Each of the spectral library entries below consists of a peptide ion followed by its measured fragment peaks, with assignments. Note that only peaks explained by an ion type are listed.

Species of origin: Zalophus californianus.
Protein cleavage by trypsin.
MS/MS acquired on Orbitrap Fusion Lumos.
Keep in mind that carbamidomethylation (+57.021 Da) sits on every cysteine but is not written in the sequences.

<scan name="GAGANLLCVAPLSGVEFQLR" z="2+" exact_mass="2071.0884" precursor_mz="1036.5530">
<peakList>
  <ion x="175.119" ab="13" ion="y1"/>
  <ion x="186.088" ab="5" ion="b3"/>
  <ion x="228.135" ab="4" ion="internal-NL"/>
  <ion x="243.110" ab="5" ion="internal-GAN"/>
  <ion x="299.173" ab="9" ion="internal-ANL"/>
  <ion x="341.220" ab="4" ion="internal-NLL"/>
  <ion x="354.143" ab="12" ion="b5-NH3"/>
  <ion x="356.195" ab="6" ion="internal-GANL"/>
  <ion x="456.258" ab="6" ion="a6"/>
  <ion x="467.229" ab="15" ion="b6-NH3"/>
  <ion x="484.253" ab="12" ion="b6"/>
  <ion x="563.329" ab="12" ion="y4"/>
  <ion x="579.329" ab="4" ion="b7-H2O"/>
  <ion x="580.312" ab="8" ion="b7-NH3"/>
  <ion x="583.313" ab="4" ion="internal-PLSGVE"/>
  <ion x="597.336" ab="4" ion="b7"/>
  <ion x="692.378" ab="5" ion="y5"/>
  <ion x="848.464" ab="9" ion="y7"/>
  <ion x="935.500" ab="12" ion="y8"/>
  <ion x="1048.582" ab="5" ion="y9"/>
  <ion x="1128.614" ab="8" ion="y10-NH3"/>
  <ion x="1145.636" ab="100" ion="y10"/>
  <ion x="1198.658" ab="4" ion="y11-H2O"/>
  <ion x="1199.658" ab="6" ion="y11-H2O isotope"/>
  <ion x="1216.674" ab="70" ion="y11"/>
  <ion x="1315.741" ab="32" ion="y12"/>
  <ion x="1475.773" ab="61" ion="y13"/>
  <ion x="1588.858" ab="33" ion="y14"/>
  <ion x="1701.936" ab="6" ion="y15"/>
</peakList>
</scan>
Estimated confidence: almost certain